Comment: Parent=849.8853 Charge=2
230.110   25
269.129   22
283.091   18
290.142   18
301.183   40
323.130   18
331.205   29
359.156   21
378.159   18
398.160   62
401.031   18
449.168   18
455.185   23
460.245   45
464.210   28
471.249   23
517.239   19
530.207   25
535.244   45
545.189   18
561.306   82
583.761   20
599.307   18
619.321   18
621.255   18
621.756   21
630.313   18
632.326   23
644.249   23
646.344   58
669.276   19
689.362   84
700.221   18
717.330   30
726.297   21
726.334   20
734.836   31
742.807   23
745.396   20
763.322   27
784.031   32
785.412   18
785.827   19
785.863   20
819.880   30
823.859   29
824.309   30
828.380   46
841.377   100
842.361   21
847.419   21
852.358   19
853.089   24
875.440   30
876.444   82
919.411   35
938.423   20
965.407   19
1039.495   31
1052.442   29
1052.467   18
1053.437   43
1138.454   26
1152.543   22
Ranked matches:
1. ETQGMNYWQGWKK[+43.0058] 65%
2. ETQGMNYWQGWK[+43.0058]K 20%
Positional isomers that this scan does not fully resolve.
Measured neutral mass: 1697.756 Da
Matched peaks (best match):
* 301.183 = y2-NH3
* 359.156 = b3
* 398.160 = b4-H2O
* 561.306 = y4
* 689.362 = y5
* 726.334 = y11-NH3++
* 734.836 = y11++
* 824.309 = b7
* 841.377 = prec-NH3++
* 875.440 = y6
* 1138.454 = b9
* 1152.543 = y8

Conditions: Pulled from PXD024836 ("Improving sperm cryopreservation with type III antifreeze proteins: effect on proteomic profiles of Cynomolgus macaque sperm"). Experimental condition: organism: Macaca fascicularis; material: sperm. The digestion used trypsin. The instrument in this experiment was timsTOF Pro.